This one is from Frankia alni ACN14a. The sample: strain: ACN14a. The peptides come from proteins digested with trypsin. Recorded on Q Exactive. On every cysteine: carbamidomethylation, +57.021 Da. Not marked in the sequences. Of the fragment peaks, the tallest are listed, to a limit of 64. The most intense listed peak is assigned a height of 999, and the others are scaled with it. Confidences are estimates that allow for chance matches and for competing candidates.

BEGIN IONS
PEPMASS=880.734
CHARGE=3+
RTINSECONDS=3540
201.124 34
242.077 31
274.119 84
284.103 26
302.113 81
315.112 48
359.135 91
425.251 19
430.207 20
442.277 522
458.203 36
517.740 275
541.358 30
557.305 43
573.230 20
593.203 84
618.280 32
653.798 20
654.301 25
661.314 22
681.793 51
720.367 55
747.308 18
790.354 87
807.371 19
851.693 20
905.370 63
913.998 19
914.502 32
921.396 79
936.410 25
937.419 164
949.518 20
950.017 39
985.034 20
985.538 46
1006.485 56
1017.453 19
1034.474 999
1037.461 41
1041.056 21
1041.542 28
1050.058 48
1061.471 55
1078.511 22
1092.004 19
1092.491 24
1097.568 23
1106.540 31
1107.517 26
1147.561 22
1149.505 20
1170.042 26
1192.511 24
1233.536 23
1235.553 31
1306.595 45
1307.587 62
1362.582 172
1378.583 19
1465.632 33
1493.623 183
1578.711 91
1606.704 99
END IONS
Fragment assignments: 274.12: a2 | 284.10: b2-H2O | 302.11: b2 | 315.11: internal-PGC | 359.14: b3 | 425.25: y4-NH3 | 430.21: a4 | 442.28: y4 | 458.20: b4 | 517.74: y9(2+) | 557.31: y5 | 573.23: b5 | 593.20: internal-PGCYD | 661.31: internal-PMRFE | 681.79: b11(2+) | 720.37: y6 | 747.31: b12(2+) | 790.35: internal-PMRFEE | 937.42: y8 | 1017.45: y9-NH3 | 1034.47: y9 | 1147.56: y10 | 1170.04: y20(2+) | 1233.54: b10 | 1362.58: b11 | 1465.63: a12 | 1493.62: b12 | 1578.71: a13 | 1606.70: b13
Peptide candidates: {"DWGVDPMRFEEMIPGCYDPVAR": "high, 90%"}
Formula: C116H170N30O35S3
Monoisotopic mass: 2639.1607 Da
Intensity explained: 75%
Backbone bonds with an ion: 12 of 21
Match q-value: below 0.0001
Protein's organism: Frankia alni
Precursor neutral mass: 2639.180 Da
Stretches of unproven order: D1-W2, P6-E10, G15-C16, P19-R22